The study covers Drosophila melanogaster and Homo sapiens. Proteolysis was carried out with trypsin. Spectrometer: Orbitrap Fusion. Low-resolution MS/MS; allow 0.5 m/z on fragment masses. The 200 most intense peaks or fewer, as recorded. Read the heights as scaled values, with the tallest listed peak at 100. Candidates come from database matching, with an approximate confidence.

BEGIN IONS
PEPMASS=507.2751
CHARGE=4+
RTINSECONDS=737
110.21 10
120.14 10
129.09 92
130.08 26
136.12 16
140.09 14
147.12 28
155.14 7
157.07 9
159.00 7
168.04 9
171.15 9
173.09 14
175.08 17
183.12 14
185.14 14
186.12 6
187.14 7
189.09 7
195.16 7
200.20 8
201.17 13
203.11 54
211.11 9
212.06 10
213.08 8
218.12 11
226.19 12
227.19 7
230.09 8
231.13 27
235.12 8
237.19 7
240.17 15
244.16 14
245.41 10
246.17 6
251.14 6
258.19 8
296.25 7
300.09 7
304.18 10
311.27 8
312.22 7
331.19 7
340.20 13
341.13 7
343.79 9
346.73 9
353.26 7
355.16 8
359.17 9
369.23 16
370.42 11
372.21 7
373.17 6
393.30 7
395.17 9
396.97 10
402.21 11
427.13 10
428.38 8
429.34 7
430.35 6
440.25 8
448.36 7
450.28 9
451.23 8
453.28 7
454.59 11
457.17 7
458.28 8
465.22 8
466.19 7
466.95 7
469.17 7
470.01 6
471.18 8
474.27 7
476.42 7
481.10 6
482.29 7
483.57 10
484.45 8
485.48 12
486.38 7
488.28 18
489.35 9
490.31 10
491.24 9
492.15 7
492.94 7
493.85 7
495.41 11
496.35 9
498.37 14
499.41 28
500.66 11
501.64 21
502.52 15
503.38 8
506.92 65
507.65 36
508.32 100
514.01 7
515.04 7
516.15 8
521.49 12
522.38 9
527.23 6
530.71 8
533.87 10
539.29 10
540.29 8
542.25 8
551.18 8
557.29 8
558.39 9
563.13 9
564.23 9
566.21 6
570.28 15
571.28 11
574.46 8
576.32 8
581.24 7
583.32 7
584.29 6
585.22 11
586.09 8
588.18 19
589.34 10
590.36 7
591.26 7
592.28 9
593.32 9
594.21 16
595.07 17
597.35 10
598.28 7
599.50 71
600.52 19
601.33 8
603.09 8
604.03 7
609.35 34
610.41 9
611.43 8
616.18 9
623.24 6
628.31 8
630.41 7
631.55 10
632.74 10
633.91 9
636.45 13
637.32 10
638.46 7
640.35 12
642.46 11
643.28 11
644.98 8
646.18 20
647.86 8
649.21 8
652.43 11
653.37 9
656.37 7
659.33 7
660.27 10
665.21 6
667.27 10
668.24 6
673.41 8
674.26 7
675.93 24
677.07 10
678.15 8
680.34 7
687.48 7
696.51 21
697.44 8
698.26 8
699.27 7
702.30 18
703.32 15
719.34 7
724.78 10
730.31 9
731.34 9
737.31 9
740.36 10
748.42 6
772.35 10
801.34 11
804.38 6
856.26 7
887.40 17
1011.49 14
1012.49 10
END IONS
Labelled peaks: 129.09 = y1-18, 147.12 = y1, 203.11 = a2, 218.12 = y2, 231.13 = b2, 300.09 = b3-18, 331.19 = y3, 402.21 = y4, 588.18 = y6, 599.50 = y17(3+), 702.30 = y7, 748.42 = b14(2+), 801.34 = y8, 887.40 = b8, 1011.49 = y10, 1012.49 = y10 M+1
Best match: TESTEKPNKPLVNGEAIAK
Est. probability: 99%
Modified residues: none | Calculated monoisotopic mass: 2025.0742 Da | Precursor error: -1.4 ppm | Bond coverage: 11 of 18 | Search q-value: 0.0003 | Protein's organism: Drosophila melanogaster | Neutral mass: 2025.071 Da | Residues whose order the peaks leave open: T1-E2, S3-N8, P10-L11